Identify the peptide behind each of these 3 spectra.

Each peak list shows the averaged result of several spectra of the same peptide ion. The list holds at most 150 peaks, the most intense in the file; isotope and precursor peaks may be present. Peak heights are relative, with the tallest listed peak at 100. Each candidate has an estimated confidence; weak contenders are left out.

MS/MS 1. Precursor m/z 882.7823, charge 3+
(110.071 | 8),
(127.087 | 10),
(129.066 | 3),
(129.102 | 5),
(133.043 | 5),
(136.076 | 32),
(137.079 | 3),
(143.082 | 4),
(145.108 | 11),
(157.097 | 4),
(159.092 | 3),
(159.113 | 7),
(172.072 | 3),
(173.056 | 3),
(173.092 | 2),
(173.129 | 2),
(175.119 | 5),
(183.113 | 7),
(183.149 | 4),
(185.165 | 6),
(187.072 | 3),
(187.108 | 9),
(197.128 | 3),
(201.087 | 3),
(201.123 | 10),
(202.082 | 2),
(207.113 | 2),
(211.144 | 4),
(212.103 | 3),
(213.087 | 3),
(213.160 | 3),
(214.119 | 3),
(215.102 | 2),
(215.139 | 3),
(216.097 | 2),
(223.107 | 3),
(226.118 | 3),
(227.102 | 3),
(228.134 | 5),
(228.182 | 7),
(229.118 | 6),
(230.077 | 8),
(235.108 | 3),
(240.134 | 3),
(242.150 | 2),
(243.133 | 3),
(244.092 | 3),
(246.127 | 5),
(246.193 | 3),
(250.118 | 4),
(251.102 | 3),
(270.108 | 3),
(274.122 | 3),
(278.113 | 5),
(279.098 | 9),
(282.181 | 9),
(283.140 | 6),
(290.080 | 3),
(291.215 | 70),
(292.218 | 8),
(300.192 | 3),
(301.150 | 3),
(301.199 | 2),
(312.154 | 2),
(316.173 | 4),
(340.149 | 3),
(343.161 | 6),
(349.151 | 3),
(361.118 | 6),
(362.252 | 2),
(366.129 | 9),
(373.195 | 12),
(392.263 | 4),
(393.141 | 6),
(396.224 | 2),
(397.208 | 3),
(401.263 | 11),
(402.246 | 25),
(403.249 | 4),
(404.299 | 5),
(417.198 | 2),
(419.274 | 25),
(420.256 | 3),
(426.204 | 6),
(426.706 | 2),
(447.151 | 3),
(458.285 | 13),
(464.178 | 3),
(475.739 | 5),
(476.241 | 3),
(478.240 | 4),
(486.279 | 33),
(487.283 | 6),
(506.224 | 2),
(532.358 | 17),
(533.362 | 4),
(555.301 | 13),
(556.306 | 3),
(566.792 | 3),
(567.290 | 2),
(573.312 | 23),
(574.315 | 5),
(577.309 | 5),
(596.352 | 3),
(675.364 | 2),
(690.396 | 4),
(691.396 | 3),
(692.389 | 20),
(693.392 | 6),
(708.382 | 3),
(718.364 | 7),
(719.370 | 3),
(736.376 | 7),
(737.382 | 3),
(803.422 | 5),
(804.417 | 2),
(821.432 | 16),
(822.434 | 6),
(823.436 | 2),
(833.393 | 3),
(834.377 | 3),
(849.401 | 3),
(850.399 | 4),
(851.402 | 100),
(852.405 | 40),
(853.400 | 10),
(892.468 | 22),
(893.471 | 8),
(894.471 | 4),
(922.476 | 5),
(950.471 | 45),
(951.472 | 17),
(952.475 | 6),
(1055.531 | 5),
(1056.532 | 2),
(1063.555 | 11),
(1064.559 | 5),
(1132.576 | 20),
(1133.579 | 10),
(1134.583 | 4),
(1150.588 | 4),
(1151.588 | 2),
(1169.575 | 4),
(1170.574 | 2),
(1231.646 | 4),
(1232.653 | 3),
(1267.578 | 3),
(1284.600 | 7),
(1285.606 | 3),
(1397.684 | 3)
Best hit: (itraq4)-GNGLSYDVISVIDNYAEC(cam)IQK(itraq4) (almost certain, 99%)
PTMs: an iTRAQ 4-plex tag on the N-terminus, carbamidomethylation on C18 and an iTRAQ 4-plex tag on K21
Chemical formula: C110[13C]6H184N28[15N]2O38S
Monoisotopic mass: 2645.3251 Da
Fragment ions: 851.402 -> b7; 291.215 -> y1; 950.471 -> b8; 852.405 -> b7 13C; 486.279 -> b4; 136.076 -> imm(Y); 402.246 -> y2-NH3; 419.274 -> y2; 573.312 -> b5; 892.468 -> y6; 692.389 -> y4; 1132.576 -> b10-H2O; 951.472 -> b8 13C; 532.358 -> y3; 821.432 -> y5; 458.285 -> a4; 555.301 -> b5-H2O; 373.195 -> b3; 401.263 -> y2-H2O; 145.108 -> cleaved tag; 1063.555 -> b9; 201.123 -> int(LS); 853.400 -> b7 13C2; 1133.579 -> b10-H2O 13C; 187.108 -> int(SV); 282.181 -> int(VIS-H2O); 279.098 -> int(YD); 366.129 -> int(SYD); 893.471 -> y6 13C; 292.218 -> y1 13C; 230.077 -> int(DN); 718.364 -> b6-H2O; 183.113 -> int(LS-H2O); 736.376 -> b6; 159.113 -> int(SV-CO); 1284.600 -> y9; 343.161 -> int(IDN); 952.475 -> b8 13C2; 693.392 -> y4 13C; 229.118 -> int(ID); 361.118 -> int(AEC(cam)); 393.141 -> int(DNY); 185.165 -> int(VI-CO); 487.283 -> b4 13C; 822.434 -> y5 13C; 574.315 -> b5 13C; 803.422 -> y5-H2O; 922.476 -> a8; 246.127 -> int(C(cam)I-CO); 1055.531 -> y7; 1064.559 -> b9 13C; 133.043 -> imm(C(cam)); 278.113 -> int(NY); 250.118 -> int(NY-CO); 1169.575 -> y8; 1231.646 -> b11-H2O; 403.249 -> y2-NH3 13C; 1150.588 -> b10; 1134.583 -> b10-H2O 13C2; 533.362 -> y3 13C; 316.173 -> b2; 894.471 -> y6 13C2; 235.108 -> int(YA); 290.080 -> int(EC(cam)); 1267.578 -> y9-NH3; 833.393 -> b7-H2O; 213.160 -> int(VI); 834.377 -> b7-NH3; 300.192 -> int(VIS); 1285.606 -> y9 13C; 737.382 -> b6 13C; 349.151 -> int(NYA); 201.087 -> int(AE); 1397.684 -> y10; 708.382 -> a6; 172.072 -> int(NG); 556.306 -> b5-H2O 13C; 719.370 -> b6-H2O 13C; 464.178 -> int(DNYA); 251.102 -> int(SY); 137.079 -> imm(Y) 13C; 1232.653 -> b11-H2O 13C; 223.107 -> int(SY-CO); 274.122 -> int(C(cam)I); 215.102 -> int(DV); 823.436 -> y5 13C2; 242.150 -> int(IQ); 1151.588 -> b10 13C; 675.364 -> y4-NH3; 202.082 -> int(DN-CO); 804.417 -> y5-H2O 13C; 173.129 -> int(LS-CO); 506.224 -> int(IDNY); 1170.574 -> y8 13C; 207.113 -> int(YA-CO); 1056.532 -> y7 13C; 173.092 -> int(AE-CO)

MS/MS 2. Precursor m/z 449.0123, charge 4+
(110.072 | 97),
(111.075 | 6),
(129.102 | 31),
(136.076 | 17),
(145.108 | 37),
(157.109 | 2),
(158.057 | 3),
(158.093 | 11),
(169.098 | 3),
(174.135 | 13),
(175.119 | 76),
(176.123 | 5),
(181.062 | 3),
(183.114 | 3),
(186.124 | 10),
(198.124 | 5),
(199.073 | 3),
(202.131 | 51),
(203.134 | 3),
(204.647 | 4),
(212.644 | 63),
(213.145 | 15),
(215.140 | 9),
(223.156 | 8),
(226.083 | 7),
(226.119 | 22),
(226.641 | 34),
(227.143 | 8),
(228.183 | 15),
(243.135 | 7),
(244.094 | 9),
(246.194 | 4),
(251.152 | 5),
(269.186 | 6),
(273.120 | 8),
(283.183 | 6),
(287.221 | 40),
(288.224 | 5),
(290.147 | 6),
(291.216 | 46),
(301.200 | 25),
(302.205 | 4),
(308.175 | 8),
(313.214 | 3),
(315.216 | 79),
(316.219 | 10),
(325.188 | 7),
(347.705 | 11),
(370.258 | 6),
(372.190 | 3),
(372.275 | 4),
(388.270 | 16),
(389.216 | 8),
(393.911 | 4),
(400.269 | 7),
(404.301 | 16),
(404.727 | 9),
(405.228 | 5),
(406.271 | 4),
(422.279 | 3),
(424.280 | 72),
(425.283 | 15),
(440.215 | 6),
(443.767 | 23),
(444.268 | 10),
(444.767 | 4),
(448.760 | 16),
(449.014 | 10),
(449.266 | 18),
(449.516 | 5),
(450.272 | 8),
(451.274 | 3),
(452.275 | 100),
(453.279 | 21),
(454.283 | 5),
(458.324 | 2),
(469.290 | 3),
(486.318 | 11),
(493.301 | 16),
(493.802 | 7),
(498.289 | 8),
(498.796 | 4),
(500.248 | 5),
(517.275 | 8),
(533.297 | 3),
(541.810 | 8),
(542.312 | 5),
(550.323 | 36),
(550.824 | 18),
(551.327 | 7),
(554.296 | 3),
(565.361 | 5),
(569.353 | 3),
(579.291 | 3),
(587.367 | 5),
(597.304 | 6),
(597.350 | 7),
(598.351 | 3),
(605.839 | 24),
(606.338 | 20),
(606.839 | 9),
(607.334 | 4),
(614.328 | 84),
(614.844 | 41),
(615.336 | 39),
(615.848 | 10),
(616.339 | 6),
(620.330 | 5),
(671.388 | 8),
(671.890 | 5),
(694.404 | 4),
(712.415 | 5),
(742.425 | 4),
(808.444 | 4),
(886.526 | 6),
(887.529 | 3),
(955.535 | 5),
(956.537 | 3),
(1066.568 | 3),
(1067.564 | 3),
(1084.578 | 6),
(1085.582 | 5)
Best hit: (itraq4)-GIHIENVK(itraq4)PQVDR (almost certain, 99%)
PTMs: an iTRAQ 4-plex tag on the N-terminus and an iTRAQ 4-plex tag on K8
Chemical formula: C73[13C]6H133N23[15N]2O22
Monoisotopic mass: 1792.0199 Da
Fragment ions: 452.275 -> b3; 110.072 -> imm(H); 614.328 -> y5; 315.216 -> b2; 175.119 -> y1; 424.280 -> a3; 202.131 -> b1; 614.844 -> y9++; 287.221 -> a2; 615.336 -> y9++ 13C; 145.108 -> cleaved tag; 550.323 -> y8++; 226.641 -> b3++; 605.839 -> y9-H2O++; 443.767 -> y6++; 226.119 -> int(PQ); 453.279 -> b3 13C; 606.338 -> y9-H2O++ 13C; 550.824 -> y8++ 13C; 449.266 -> parent++++ 13C; 493.301 -> y7++; 425.283 -> a3 13C; 174.135 -> a1; 347.705 -> b5++; 486.318 -> int(NVK(itraq4)); 158.093 -> y1-NH3; 444.268 -> y6++ 13C; 316.219 -> b2 13C; 449.014 -> parent++++; 615.848 -> y9++ 13C2; 606.839 -> y9-H2O++ 13C2; 404.727 -> b6++; 244.094 -> int(EN); 215.140 -> int(IE-CO); 227.143 -> b3++ 13C; 223.156 -> int(IH-CO); 273.120 -> y2-NH3; 541.810 -> y8-NH3++; 671.388 -> y10++; 517.275 -> y4; 389.216 -> y3; 493.802 -> y7++ 13C; 226.083 -> int(EN-H2O); 551.327 -> y8++ 13C2; 325.188 -> int(PQV); 243.135 -> int(IE); 886.526 -> y6; 370.258 -> int(K(itraq4)P); 597.304 -> y5-NH3; 616.339 -> y9++ 13C3; 440.215 -> int(PQVD); 283.183 -> b4++; 111.075 -> imm(H) 13C; 290.147 -> y2; 454.283 -> b3 13C2; 671.890 -> y10++ 13C; 542.312 -> y8-NH3++ 13C; 176.123 -> y1 13C; 565.361 -> b4; 198.124 -> int(PQ-CO); 288.224 -> a2 13C; 449.516 -> parent++++ 13C2; 251.152 -> int(IH); 500.248 -> y4-NH3; 405.228 -> b6++ 13C; 393.911 -> b8+++; 444.767 -> y6++ 13C2; 808.444 -> b6; 694.404 -> b5; 607.334 -> y9-H2O++ 13C3; 372.275 -> int(VK(itraq4)); 372.190 -> y3-NH3; 598.351 -> parent+++; 887.529 -> y6 13C; 203.134 -> b1 13C; 157.109 -> y1-H2O

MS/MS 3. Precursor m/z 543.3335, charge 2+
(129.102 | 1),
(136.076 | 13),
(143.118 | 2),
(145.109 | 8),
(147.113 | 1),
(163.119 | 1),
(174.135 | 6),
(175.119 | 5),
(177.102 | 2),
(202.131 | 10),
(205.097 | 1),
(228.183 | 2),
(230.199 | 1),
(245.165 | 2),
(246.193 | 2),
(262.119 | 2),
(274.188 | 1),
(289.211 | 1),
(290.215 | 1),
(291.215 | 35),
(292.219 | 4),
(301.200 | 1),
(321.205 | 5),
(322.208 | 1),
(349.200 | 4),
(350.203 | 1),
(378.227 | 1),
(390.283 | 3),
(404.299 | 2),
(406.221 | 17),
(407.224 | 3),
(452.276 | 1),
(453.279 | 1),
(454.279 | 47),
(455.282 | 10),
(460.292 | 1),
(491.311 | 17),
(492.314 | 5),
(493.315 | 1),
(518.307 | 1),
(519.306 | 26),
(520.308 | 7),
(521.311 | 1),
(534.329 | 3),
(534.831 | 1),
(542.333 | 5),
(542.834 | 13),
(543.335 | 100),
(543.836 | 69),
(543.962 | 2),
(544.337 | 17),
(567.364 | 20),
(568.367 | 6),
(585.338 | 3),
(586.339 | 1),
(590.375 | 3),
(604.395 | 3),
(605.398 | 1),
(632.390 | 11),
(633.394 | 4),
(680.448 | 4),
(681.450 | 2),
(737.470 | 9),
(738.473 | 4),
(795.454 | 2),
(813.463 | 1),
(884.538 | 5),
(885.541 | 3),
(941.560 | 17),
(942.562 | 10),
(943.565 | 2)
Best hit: (itraq4)-GFGLIYK(itraq4) (almost certain, 99%)
PTMs: an iTRAQ 4-plex tag on the N-terminus and an iTRAQ 4-plex tag on K7
Chemical formula: C48[13C]6H84N10[15N]2O11
Monoisotopic mass: 1084.6525 Da
Fragment ions: 543.335 -> parent++; 543.836 -> parent++ 13C; 454.279 -> y2; 291.215 -> y1; 519.306 -> b4; 567.364 -> y3; 544.337 -> parent++ 13C2; 406.221 -> b3; 491.311 -> a4; 136.076 -> imm(Y); 632.390 -> b5; 202.131 -> b1; 455.282 -> y2 13C; 737.470 -> y5; 145.109 -> cleaved tag; 520.308 -> b4 13C; 568.367 -> y3 13C; 174.135 -> a1; 321.205 -> a2; 884.538 -> y6; 492.314 -> a4 13C; 680.448 -> y4; 738.473 -> y5 13C; 349.200 -> b2; 292.219 -> y1 13C; 633.394 -> b5 13C; 407.224 -> b3 13C; 885.541 -> y6 13C; 604.395 -> a5; 534.329 -> parent-H2O++; 681.450 -> y4 13C; 177.102 -> int(FG-CO); 795.454 -> b6; 205.097 -> int(FG); 534.831 -> parent-H2O++ 13C; 521.311 -> b4 13C2; 493.315 -> a4 13C2; 274.188 -> y1-NH3; 605.398 -> a5 13C; 378.227 -> a3; 322.208 -> a2 13C; 350.203 -> b2 13C

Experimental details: The sample was sourced from Plasmodium falciparum. Fragmentation: HCD.